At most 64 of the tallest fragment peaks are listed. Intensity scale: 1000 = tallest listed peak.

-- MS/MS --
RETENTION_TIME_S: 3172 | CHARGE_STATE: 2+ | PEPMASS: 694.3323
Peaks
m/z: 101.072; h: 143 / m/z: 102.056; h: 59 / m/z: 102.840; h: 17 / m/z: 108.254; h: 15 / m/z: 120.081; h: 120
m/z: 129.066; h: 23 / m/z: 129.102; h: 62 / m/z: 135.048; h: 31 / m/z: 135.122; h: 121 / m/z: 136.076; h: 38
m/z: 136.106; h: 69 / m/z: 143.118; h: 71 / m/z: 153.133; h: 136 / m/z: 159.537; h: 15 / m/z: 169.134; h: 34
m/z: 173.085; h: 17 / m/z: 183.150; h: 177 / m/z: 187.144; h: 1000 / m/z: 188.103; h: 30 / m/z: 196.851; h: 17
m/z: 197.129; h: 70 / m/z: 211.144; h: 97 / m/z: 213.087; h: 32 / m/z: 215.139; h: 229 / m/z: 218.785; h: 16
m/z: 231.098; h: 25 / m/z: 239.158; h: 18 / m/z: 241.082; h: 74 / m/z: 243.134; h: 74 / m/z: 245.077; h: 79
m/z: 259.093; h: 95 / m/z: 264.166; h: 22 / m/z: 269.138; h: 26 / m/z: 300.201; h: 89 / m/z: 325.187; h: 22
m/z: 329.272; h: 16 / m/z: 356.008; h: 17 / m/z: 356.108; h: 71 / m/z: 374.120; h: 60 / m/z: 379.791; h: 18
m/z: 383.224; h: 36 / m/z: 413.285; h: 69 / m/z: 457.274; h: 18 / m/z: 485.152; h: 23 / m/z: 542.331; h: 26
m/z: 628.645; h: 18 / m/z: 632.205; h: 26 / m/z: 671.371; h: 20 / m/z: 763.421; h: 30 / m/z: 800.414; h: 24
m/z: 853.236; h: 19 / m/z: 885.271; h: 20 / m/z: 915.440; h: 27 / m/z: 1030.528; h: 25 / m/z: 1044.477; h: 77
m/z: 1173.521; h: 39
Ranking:
1. TLEEDEEELFK(+6) (99%)
Mods: a heavy SILAC label on K11
Calculated monoisotopic mass: 1386.6498 Da
Precursor mass error: +0.2 ppm
Backbone bonds with an ion: 9 of 10
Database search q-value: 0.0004
Protein: Ran-specific GTPase-activating protein (Ranbp1, P34022)
Residues: 40-50
Precursor neutral mass: 1386.650 Da
Residues the ladder does not order: T1-L2
Annotated peaks: y1 (153.13); y2 (300.20); y3 (413.29); y4 (542.33); y5 (671.37); y6 (800.41); y7 (915.44); y8 (1044.48); y9 (1173.52); b2 (215.14); y1-H2O (135.12); y1-NH3 (136.11); b2-H2O (197.13); a2 (187.14); int(EE-CO) (231.10); int(EE-H2O) (241.08); int(LE) (243.13); int(ED) (245.08); int(EE) (259.09); int(EED-H2O) (356.11); int(EED) (374.12); imm E (102.06); imm F (120.08)

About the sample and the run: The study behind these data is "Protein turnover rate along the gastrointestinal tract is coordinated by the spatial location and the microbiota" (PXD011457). Species sampled: Mus musculus. Recorded for this sample: treatment: germ-free. For digestion, trypsin was used. Fragmentation by HCD.